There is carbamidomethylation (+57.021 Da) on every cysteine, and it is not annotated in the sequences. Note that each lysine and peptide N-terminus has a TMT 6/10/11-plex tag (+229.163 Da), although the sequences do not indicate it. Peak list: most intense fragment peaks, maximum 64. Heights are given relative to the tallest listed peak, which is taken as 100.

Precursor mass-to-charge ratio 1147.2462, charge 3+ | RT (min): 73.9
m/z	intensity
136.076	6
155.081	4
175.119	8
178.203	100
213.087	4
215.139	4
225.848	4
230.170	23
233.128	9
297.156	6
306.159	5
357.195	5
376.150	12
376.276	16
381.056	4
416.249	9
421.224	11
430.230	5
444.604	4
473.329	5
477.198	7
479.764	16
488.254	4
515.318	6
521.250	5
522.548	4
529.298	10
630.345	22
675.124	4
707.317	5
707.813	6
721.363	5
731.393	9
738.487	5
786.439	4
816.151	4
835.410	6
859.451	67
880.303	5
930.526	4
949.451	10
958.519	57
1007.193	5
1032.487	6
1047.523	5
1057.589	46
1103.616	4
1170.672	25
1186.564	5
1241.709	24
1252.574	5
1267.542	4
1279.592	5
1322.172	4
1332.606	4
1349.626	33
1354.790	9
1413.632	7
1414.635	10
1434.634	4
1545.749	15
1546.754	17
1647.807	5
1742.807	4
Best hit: WVDTQVVLALPYDTPVPGYM(+15.99)NNTVNTMR - 99%
Modifications: oxidation on M20 | Molecular formula: C151[13C]4H240N37[15N]O46S2 | Monoisotopic mass: 3438.7155 Da | Precursor mass error: +0.4 ppm | Matched intensity: 63% | Bond coverage: 17 of 27 | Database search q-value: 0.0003 | Taxon: Mus musculus | Measured neutral mass: 3438.717 Da | Residues the ladder does not order: P11-V16, P17-M20, T23-V24, N25-T26
Assignments: b5 (859.451); b6 (958.519); b7 (1057.589); y12-CH4SO (1349.626); b8 (1170.672); b9 (1241.709); whole tag (230.170); b3 (630.345); y14-CH4SO isotope (1546.754); y14-CH4SO (1545.749); internal-PYD (376.150); y8 (949.451); y12 isotope (1414.635); b1 (416.249); b4 (731.393); b10 (1354.790); y1 (175.119); y12 (1413.632); internal-PYDT (477.198); immonium Y (136.076); y7 (835.410); y9-CH4SO (1032.487); b2 (515.318); y12++ isotope (707.813); y12++ (707.317); y11-CH4SO (1252.574); y4 (521.250); y6 (721.363); y2 (306.159); internal-PG (155.081); a6 (930.526)

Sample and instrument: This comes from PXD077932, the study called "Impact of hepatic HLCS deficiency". Sampled organism(s): Mus musculus. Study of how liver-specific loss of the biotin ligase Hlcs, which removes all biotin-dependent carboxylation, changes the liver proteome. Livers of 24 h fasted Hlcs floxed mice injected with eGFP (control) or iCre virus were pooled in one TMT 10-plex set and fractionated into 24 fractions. Digestion protease: trypsin. Precursors were fragmented using HCD; instrument: Orbitrap Fusion Lumos.